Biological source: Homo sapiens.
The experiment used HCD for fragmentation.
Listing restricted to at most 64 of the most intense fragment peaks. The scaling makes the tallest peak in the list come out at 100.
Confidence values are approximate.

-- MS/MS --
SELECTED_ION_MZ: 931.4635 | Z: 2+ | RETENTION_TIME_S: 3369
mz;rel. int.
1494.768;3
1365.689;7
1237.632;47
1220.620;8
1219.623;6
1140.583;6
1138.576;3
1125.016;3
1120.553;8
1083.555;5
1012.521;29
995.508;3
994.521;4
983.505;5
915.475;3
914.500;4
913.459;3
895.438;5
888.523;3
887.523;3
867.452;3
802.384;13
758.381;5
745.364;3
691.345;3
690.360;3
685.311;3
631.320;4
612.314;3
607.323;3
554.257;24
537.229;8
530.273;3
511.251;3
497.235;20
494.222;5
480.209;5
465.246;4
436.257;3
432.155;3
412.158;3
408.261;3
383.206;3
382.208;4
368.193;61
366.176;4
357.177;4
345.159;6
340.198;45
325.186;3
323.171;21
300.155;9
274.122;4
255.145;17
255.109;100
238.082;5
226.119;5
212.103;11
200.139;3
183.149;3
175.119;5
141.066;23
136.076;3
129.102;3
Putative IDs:
- [+43.0058]-PNIEGAPGAPIGNTFQHV, probability 99%
Molecular formula: C82H124N24O26; Error: +0.3 ppm; Share of listed intensity explained: 79%; Bonds covered: 16 of 17; From protein: Protein transport protein Sec31A (SEC31A, O94979); Location: 1082-1099; Precursor neutral mass: 1860.912 Da
Peaks accounted for:
* 141.066 = b1
* 226.119 = int(GAP)
* 238.082 = b2-NH3
* 255.109 = b2
* 255.145 = y2
* 300.155 = int(IEG)
* 323.171 = int(PGAP)
* 340.198 = a3
* 357.177 = int(NIE)
* 366.176 = y3-NH3
* 368.193 = b3
* 382.208 = int(PIGN)
* 383.206 = y3
* 436.257 = int(PGAPI)
* 480.209 = b4-NH3
* 497.235 = b4
* 530.273 = y4
* 537.229 = b5-NH3
* 554.257 = b5
* 631.320 = y5
* 745.364 = y6
* 802.384 = y7
* 915.475 = y8
* 1012.521 = y9
* 1083.555 = y10
* 1140.583 = y11
* 1219.623 = y12-H2O
* 1220.620 = y12-H2O 13C
* 1237.632 = y12
* 1365.689 = y14